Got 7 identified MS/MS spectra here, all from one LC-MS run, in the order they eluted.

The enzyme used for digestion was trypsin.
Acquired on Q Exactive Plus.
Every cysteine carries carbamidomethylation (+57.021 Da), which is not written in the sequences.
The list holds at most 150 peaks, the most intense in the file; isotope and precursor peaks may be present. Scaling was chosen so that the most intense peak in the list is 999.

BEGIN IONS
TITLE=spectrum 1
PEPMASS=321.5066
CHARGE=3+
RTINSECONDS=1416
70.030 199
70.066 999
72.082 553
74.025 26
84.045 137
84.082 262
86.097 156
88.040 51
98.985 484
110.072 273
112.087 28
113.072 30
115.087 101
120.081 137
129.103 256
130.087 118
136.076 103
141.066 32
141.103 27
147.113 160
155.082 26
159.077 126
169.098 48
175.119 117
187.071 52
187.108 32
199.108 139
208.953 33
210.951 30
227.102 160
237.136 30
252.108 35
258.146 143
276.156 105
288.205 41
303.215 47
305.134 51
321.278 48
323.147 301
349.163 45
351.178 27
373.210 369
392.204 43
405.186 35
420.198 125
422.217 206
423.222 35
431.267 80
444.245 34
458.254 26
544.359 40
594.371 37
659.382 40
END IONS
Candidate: ANHVPAPEK, probability 99%
Formula: C42H67N13O13
Calculated monoisotopic mass: 961.4981 Da
Protein's organism: Plasmodium berghei
Residues whose order the peaks leave open: A1-H3
Assigned peaks: 70.066 immonium P | 72.082 immonium V | 84.045 immonium E-H2O | 84.082 immonium K-NH3 | 110.072 immonium H | 129.103 y(1)-H2O | 130.087 y(1)-NH3 | 141.103 int PA-CO | 147.113 y(1) | 169.098 int PA | 187.108 y(3) 2+ | 199.108 int PE-CO | 227.102 int PE | 237.136 int HV | 252.108 int NH | 258.146 y(2)-H2O | 276.156 y(2) | 305.134 b(3)-H2O | 323.147 b(3) | 351.178 int NHV | 373.210 y(3) | 405.186 b(4)-NH3 | 422.217 b(4) | 423.222 b(4) isotope | 444.245 y(4)

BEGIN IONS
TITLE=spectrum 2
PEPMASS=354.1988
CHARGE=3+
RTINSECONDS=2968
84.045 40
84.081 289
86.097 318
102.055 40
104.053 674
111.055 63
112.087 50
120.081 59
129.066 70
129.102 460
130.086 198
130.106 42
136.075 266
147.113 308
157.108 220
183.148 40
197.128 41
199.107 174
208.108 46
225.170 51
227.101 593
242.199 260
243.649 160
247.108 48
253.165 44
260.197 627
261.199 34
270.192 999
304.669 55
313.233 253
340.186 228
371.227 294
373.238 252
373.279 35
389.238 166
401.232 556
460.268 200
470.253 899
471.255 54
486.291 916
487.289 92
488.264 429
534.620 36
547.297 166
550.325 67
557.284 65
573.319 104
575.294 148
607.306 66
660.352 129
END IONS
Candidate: RLMSSPELK, probability 99%
Formula: C45H81N13O14S
Calculated monoisotopic mass: 1059.5747 Da
Residues whose order the peaks leave open: R1-L2
Assigned peaks: 84.045 immonium E-H2O | 84.081 immonium K-NH3 | 86.097 immonium L/I | 102.055 immonium E | 104.053 immonium M | 112.087 immonium R-NH3 | 129.102 y(1)-H2O | 130.086 y(1)-NH3 | 130.106 y(1)-H2O isotope | 147.113 y(1) | 199.107 int PE-CO | 227.101 int PE | 242.199 a(2) | 243.649 y(4) 2+ | 253.165 b(2)-NH3 | 260.197 y(2) | 261.199 y(2) isotope | 270.192 b(2) | 340.186 int PEL | 371.227 y(3)-H2O | 373.238 a(3) | 389.238 y(3) | 401.232 b(3) | 460.268 a(4) | 470.253 b(4)-H2O | 471.255 b(4)-H2O isotope | 486.291 y(4) | 488.264 b(4) | 547.297 a(5) | 557.284 b(5)-H2O | 573.319 y(5) | 575.294 b(5) | 660.352 y(6)

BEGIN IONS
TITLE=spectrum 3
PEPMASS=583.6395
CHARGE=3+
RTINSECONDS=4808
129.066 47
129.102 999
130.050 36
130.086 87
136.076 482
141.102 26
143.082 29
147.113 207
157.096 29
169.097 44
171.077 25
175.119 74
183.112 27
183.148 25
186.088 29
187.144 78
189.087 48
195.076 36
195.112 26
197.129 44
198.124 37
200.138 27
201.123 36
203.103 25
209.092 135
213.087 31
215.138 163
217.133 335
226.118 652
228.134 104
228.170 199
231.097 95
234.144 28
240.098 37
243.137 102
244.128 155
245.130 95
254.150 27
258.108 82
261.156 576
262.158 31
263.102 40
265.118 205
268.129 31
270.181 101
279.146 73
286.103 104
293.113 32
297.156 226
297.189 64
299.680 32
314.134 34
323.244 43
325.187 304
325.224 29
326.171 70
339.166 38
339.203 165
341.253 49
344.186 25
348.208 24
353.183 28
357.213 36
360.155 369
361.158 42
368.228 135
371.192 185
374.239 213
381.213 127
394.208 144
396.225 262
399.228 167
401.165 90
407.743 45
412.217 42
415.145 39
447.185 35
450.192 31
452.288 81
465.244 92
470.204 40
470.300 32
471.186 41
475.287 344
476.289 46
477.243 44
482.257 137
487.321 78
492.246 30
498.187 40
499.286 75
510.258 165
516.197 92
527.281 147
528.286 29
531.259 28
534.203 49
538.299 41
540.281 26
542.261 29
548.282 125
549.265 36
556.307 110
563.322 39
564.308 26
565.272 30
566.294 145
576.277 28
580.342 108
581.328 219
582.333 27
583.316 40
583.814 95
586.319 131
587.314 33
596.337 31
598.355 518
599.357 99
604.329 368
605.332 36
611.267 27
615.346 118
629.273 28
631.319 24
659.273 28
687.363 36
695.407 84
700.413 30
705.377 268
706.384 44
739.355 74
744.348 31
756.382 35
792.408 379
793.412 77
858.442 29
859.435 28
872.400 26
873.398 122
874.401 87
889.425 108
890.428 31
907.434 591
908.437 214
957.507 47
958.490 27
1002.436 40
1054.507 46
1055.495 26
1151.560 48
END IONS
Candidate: VKLEQPFDSTETINK, probability 99%
Formula: C77H125N19O27
Calculated monoisotopic mass: 1747.8992 Da
Protein's organism: Plasmodium berghei
Residues whose order the peaks leave open: V1-K2
Assigned peaks: 129.102 y(1)-H2O | 130.086 y(1)-NH3 | 147.113 y(1) | 228.170 b(2) | 244.128 y(2)-NH3 | 261.156 y(2) | 262.158 y(2) isotope | 299.680 b(5) 2+ | 323.244 b(3)-H2O | 339.203 b(6)-H2O 2+ | 341.253 b(3) | 344.186 y(6)-H2O 2+ | 348.208 b(6) 2+ | 353.183 int LEQ-H2O | 357.213 y(3)-NH3 | 360.155 int PFD | 361.158 int PFD isotope | 371.192 int LEQ | 374.239 y(3) | 447.185 int PFDS | 452.288 b(4)-H2O | 470.300 b(4) | 475.287 y(4) | 476.289 y(4) isotope | 499.286 int KLEQ | 576.277 y(10) 2+ | 580.342 b(5)-H2O | 581.328 b(5)-NH3 | 582.333 b(5)-NH3 isotope | 586.319 y(5)-H2O | 598.355 b(5) | 599.357 b(5) isotope | 604.329 y(5) | 605.332 y(5) isotope | 687.363 y(6)-H2O | 695.407 b(6) | 705.377 y(6) | 706.384 y(6) isotope | 792.408 y(7) | 793.412 y(7) isotope | 889.425 y(8)-H2O | 890.428 y(8)-H2O isotope | 907.434 y(8) | 908.437 y(8) isotope | 957.507 b(8) | 1054.507 y(9) | 1151.560 y(10)

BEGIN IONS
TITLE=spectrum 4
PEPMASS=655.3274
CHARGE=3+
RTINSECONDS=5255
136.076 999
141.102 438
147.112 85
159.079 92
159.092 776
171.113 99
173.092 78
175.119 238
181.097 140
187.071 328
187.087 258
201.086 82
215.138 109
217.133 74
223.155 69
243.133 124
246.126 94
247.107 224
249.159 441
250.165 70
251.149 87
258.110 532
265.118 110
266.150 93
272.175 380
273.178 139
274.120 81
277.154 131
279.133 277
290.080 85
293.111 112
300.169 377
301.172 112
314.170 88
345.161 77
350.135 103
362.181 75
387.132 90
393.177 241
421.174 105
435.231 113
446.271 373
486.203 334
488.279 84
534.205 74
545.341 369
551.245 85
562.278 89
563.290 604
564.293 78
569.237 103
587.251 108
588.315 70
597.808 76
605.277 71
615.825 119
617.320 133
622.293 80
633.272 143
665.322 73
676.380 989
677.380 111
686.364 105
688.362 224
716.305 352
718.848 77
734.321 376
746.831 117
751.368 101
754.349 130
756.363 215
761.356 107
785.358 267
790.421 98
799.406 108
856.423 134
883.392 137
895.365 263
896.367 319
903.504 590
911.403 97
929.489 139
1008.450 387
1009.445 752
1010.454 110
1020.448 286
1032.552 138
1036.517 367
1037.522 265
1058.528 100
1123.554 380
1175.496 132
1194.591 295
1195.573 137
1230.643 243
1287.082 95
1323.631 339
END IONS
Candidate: FPCEVTPTEGGIMVGNKK, probability 99%
Formula: C85H138N22O27S2
Calculated monoisotopic mass: 1962.9543 Da
Protein's organism: Plasmodium berghei
Residues whose order the peaks leave open: F1-E4, P7-T8, G15-K17
Assigned peaks: 147.112 y(1) | 217.133 a(2) | 387.132 int PCE | 446.271 y(4) | 486.203 int PCEV | 534.205 b(4) | 545.341 y(5) | 587.251 int PCEVT | 605.277 a(5) | 615.825 y(12) 2+ | 633.272 b(5) | 676.380 y(6) | 677.380 y(6) isotope | 716.305 b(6)-H2O | 734.321 b(6) | 903.504 y(9) | 1032.552 y(10) | 1175.496 b(11) | 1230.643 y(12)

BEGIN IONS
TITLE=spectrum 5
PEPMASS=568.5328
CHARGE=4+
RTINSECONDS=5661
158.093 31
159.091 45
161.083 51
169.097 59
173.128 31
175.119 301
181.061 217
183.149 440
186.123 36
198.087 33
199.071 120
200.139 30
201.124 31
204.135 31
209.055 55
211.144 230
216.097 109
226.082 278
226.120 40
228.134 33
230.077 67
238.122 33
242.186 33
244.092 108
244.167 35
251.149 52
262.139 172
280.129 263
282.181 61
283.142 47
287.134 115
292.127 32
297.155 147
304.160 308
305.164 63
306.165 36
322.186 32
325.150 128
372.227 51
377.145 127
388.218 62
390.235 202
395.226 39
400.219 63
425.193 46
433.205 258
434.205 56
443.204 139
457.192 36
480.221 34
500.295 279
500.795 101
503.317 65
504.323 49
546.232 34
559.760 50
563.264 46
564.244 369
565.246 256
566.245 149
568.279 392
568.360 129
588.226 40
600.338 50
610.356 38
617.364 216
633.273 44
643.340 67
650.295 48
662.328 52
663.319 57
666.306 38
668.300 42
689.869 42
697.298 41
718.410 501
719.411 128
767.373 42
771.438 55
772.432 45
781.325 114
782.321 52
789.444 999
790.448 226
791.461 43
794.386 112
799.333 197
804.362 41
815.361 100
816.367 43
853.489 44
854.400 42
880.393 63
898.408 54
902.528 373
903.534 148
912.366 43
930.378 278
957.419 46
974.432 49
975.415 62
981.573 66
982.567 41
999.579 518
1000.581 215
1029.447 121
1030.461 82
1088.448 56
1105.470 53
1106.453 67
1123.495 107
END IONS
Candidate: ENVDNLHTSMMPLATNLKDK, probability 90%
Formula: C95H159N27O33S2
Calculated monoisotopic mass: 2270.1035 Da
Residues whose order the peaks leave open: E1-N2, V3-M11, D19-K20
Assigned peaks: 183.149 int PL-CO | 200.139 int NL-CO | 211.144 int PL | 216.097 a(2) | 226.082 b(2)-H2O | 228.134 int NL | 230.077 int DN | 242.186 int LK | 244.092 b(2) | 251.149 int LH | 262.139 y(2) | 282.181 int PLA | 287.134 int ATN | 325.150 b(3)-H2O | 372.227 y(3)-H2O | 390.235 y(3) | 395.226 y(7) 2+ | 400.219 int LATN | 480.221 int DNLH | 500.295 y(9) 2+ | 500.795 y(9) 2+ isotope | 503.317 y(4) | 600.338 y(5)-NH3 | 610.356 int PLATNL | 617.364 y(5) | 718.410 y(6) | 719.411 y(6) isotope | 771.438 y(7)-H2O | 789.444 y(7) | 790.448 y(7) isotope | 804.362 b(7)-H2O | 902.528 y(8) | 903.534 y(8) isotope | 981.573 y(9)-H2O | 999.579 y(9) | 1000.581 y(9) isotope

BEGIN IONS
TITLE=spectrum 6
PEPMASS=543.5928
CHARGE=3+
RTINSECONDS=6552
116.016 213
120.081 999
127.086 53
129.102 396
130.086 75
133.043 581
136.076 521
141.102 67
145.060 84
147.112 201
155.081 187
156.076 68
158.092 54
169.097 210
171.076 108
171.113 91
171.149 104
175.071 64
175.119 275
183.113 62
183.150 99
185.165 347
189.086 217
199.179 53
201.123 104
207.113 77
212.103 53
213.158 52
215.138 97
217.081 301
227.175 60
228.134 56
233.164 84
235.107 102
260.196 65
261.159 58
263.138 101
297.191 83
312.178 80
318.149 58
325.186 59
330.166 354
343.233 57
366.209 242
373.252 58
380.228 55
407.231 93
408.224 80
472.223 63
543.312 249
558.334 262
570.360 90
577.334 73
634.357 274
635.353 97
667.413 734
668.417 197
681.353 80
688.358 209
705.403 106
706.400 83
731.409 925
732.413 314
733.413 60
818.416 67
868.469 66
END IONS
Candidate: TDLFSSSCPGGIM[+15.9949]LK, probability 99%
Formula: C69H113N17O24S2
Calculated monoisotopic mass: 1627.7586 Da
Residues whose order the peaks leave open: T1-D2, F4-C8, G11-I12
Assigned peaks: 120.081 immonium F | 129.102 y(1)-H2O | 130.086 y(1)-NH3 | 133.043 immonium C(cam) | 147.112 y(1) | 189.086 a(2) | 212.103 int PGG | 217.081 b(2) | 228.134 int GGI | 260.196 y(2) | 318.149 int GIM[+15.9949] | 325.186 int PGGI | 330.166 b(3) | 343.233 y(3)-CH4SO | 366.209 y(7) 2+ | 407.231 y(3) | 472.223 int PGGIM[+15.9949] | 570.360 y(6)-CH4SO | 577.334 y(5) | 634.357 y(6) | 667.413 y(7)-CH4SO | 668.417 y(7)-CH4SO isotope | 731.409 y(7) | 732.413 y(7) isotope | 733.413 y(7) 2nd isotope

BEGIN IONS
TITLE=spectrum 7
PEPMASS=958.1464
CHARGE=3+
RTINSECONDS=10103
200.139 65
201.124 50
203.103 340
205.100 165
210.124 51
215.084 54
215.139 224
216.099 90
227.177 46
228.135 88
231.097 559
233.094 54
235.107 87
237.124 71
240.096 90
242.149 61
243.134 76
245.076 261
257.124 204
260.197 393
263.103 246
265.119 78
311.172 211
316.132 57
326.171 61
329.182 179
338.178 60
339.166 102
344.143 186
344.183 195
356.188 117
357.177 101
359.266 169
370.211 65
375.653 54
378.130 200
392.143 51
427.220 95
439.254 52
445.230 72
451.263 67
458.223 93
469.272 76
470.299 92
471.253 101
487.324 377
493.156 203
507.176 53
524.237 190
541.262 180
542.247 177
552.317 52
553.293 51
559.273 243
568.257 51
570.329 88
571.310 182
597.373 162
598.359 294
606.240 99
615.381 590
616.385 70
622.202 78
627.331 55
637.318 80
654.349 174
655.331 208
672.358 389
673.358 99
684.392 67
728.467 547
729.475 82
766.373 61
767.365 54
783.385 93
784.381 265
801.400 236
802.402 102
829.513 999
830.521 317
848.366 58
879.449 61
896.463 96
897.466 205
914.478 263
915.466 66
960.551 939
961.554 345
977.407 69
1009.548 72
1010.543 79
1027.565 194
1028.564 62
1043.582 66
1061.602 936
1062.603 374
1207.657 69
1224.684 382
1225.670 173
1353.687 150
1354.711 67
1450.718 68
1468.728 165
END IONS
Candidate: TELTNIELLDDFDEYTMTIQQVIK, probability 99%
Formula: C127H202N28O45S
Calculated monoisotopic mass: 2871.4100 Da
Residues whose order the peaks leave open: T1-E2, D10-F12, D13-Y15, I23-K24
Assigned peaks: 200.139 int NI-CO | 203.103 a(2) | 205.100 int TM-CO | 215.084 int TM-H2O | 215.139 int LT | 216.099 int TN | 227.177 int LL | 228.135 int NI | 231.097 b(2) | 233.094 int TM | 235.107 int DF-CO | 237.124 int YT-CO | 242.149 int IQ | 243.134 int EL | 245.076 int DE | 257.124 int QQ | 260.197 y(2) | 263.103 int DF | 265.119 int YT | 311.172 int LTN-H2O | 326.171 b(3)-H2O | 329.182 int LTN | 339.166 int NIE-H2O | 344.143 int LDD | 344.183 b(3) | 357.177 int NIE | 359.266 y(3) | 370.211 int IQQ | 378.130 int DDF | 392.143 int FDE | 427.220 b(4)-H2O | 445.230 b(4) | 458.223 int ELTN | 470.299 y(4)-NH3 | 471.253 int TIQQ | 487.324 y(4) | 493.156 int DDFD | 541.262 b(5)-H2O | 542.247 b(5)-NH3 | 559.273 b(5) | 598.359 y(5)-NH3 | 615.381 y(5) | 616.385 y(5) isotope | 654.349 b(6)-H2O | 655.331 b(6)-NH3 | 672.358 b(6) | 673.358 b(6) isotope | 728.467 y(6) | 729.475 y(6) isotope | 783.385 b(7)-H2O | 784.381 b(7)-NH3 | 801.400 b(7) | 802.402 b(7) isotope | 829.513 y(7) | 830.521 y(7) isotope | 896.463 b(8)-H2O | 897.466 b(8)-NH3 | 914.478 b(8) | 960.551 y(8) | 961.554 y(8) isotope | 1009.548 b(9)-H2O | 1010.543 b(9)-NH3 | 1027.565 b(9) | 1028.564 b(9) isotope | 1043.582 y(9)-H2O | 1061.602 y(9) | 1062.603 y(9) isotope | 1450.718 y(12)-H2O | 1468.728 y(12)